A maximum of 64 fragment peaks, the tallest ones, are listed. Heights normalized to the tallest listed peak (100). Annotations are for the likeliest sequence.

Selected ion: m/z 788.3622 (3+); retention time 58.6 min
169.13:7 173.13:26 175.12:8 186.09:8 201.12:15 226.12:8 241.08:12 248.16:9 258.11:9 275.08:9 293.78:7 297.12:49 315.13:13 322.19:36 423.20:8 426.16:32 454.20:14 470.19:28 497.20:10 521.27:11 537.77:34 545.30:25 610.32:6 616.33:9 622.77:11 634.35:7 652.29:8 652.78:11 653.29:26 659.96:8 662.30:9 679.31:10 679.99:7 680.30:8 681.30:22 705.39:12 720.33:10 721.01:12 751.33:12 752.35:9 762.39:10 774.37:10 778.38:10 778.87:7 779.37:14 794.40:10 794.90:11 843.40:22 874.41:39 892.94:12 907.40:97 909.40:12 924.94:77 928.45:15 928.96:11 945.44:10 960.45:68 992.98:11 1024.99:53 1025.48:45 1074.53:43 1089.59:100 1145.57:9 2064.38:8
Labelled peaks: 907.40 y7, 924.94 y15^2+, 960.45 y16^2+, 1024.99 y17^2+, 297.12 b3-H2O, 874.41 y14^2+, 322.19 y2, 426.16 b4-H2O, 681.30 y5, 843.40 y7-CH4SO, 454.20 y7^2+, 315.13 b3, 892.94 y15-CH4SO^2+, 794.90 y13^2+ iso1, 622.77 b11^2+, 992.98 y17-CH4SO^2+, 720.33 b13-NH3^2+, 497.20 b5-H2O, 679.31 b12^2+, 794.40 y13^2+, 258.11 internal QE, 226.12 internal PQ, 186.09 internal GQ, 175.12 y1
Ranking:
  EGQEATC[+57.0215]SRPQIVPEPM[+15.9949]DFR (firm, 99%)
PTMs: carbamidomethylation on C7 and oxidation on M17
Elemental formula: C98H155N29O35S2
Calculated mass: 2362.0682 Da
Mass error: -1.4 ppm
Intensity explained: 50%
From protein: Nuclear autoantigen Sp-100 (SP100, P23497)
Location: 367-386

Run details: Sample organism: Homo sapiens. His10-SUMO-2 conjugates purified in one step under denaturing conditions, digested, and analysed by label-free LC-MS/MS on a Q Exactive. Sample details: strain: U2OS; treatment: untreated; time: 0 h; extract: His10-SUMO-2 conjugate purification (denaturing). Proteolysis was carried out with trypsin. Fragmented using HCD.